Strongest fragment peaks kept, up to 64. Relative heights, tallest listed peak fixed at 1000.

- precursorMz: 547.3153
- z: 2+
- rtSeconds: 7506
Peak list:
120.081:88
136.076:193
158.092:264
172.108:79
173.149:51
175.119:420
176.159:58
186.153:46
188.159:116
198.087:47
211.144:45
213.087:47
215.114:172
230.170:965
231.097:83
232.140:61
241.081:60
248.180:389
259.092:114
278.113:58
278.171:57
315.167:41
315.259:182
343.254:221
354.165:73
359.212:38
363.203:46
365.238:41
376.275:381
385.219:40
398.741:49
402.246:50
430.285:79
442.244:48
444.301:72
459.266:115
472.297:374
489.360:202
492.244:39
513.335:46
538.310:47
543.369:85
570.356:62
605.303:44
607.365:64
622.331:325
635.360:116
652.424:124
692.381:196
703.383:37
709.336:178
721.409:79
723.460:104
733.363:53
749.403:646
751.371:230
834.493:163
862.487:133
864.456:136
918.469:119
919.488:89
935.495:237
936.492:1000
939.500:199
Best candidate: (+229.16)-LEYGGLGR
Confidence in the match: very strong, 99%
Modified residues: a TMT 6/10/11-plex tag on the N-terminus
Monoisotopic mass: 1092.6130 Da
Cleavages seen: 7 of 7
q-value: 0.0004
Protein: Carboxymethylenebutenolidase homolog (CMBL, Q96DG6)
Taxon: Homo sapiens
Peak assignments: imm Y at 136.08, y1-17 at 158.09, y1 at 175.12, y2-17 at 215.11, cleaved tag at 230.17, y2 at 232.14, int(YGG) at 278.11, a1 at 315.26, b1 at 343.25, y4-17 at 385.22, y4 at 402.25, y5-17 at 442.24, a2 at 444.30, y5 at 459.27, b2 at 472.30, precursor-18(2+) at 538.31, y6-17 at 605.30, a3 at 607.37, y6 at 622.33, b3 at 635.36, b4 at 692.38, a5 at 721.41, y7-18 at 733.36, b5 at 749.40, y7 at 751.37, a6 at 834.49, b6 at 862.49

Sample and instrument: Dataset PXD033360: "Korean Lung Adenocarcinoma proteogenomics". In terms of species, the sample is from Homo sapiens. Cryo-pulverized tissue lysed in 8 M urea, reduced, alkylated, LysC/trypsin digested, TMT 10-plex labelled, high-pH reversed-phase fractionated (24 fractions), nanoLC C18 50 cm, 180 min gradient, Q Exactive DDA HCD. Recorded for this sample: material: lung tissue; clinical group: never-smoker lung adenocarcinoma without EGFR or ALK alteration; extract: tryptic peptides, high-pH reversed-phase fraction, global proteome; fraction: 20. The peptides result from digestion with trypsin. These are HCD spectra acquired on Q Exactive.